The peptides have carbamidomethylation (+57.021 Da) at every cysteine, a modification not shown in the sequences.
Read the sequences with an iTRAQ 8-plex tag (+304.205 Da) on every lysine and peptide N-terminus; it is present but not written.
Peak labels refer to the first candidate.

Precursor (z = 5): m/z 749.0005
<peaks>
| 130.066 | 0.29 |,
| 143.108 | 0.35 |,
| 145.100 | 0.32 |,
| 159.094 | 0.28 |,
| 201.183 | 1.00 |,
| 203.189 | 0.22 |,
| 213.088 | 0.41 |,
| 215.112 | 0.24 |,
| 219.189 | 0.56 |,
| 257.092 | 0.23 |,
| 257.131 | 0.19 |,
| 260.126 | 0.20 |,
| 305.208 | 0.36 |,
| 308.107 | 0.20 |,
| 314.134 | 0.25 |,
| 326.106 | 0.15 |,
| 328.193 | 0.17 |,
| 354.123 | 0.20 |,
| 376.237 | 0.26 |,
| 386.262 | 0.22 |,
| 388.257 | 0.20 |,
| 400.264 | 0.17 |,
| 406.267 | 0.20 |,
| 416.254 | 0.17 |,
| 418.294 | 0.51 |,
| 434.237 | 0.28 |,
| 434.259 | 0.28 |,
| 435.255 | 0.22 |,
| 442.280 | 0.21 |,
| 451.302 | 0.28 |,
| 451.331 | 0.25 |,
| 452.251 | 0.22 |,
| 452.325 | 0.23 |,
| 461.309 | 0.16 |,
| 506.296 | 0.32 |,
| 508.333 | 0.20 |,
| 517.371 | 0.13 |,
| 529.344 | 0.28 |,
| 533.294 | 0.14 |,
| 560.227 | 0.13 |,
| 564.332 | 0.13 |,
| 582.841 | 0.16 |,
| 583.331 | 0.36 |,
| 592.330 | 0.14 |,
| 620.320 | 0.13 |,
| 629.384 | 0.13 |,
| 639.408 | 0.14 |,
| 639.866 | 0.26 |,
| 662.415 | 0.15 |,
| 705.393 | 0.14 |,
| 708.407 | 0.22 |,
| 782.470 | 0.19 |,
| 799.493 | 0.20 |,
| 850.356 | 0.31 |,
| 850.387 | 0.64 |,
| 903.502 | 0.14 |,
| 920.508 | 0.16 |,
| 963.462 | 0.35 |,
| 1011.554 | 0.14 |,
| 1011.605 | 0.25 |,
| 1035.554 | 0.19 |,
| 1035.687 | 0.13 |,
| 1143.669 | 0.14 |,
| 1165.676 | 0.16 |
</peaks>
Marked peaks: 708.407 = y4; 461.309 = b1 +R; 799.493 = b4 +QPI; 400.264 = b4++; 1011.605 = b6 +PD; 506.296 = b6++; 1165.676 = b8 +PG; 583.331 = b8++; 639.866 = b9++ +L; 705.393 = b10++ +M; 782.470 = b4-NH3; 159.094 = imm W
Proposed sequence: RQPIPDPGLMPLPDTASDLDWSNLVDAAK
Estimated confidence: high
Matched intensity: 17% | Backbone bonds with an ion: 7 of 28 | Order not shown by the fragments: Q2-I4, P5-D6, P7-G8, P11-V25, D26-K29

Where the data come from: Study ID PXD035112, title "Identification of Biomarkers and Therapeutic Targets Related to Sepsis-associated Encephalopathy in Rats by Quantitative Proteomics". The material is from Rattus norvegicus. Proteins were proteolysed with trypsin. What were the spectra measured on? TripleTOF 5600.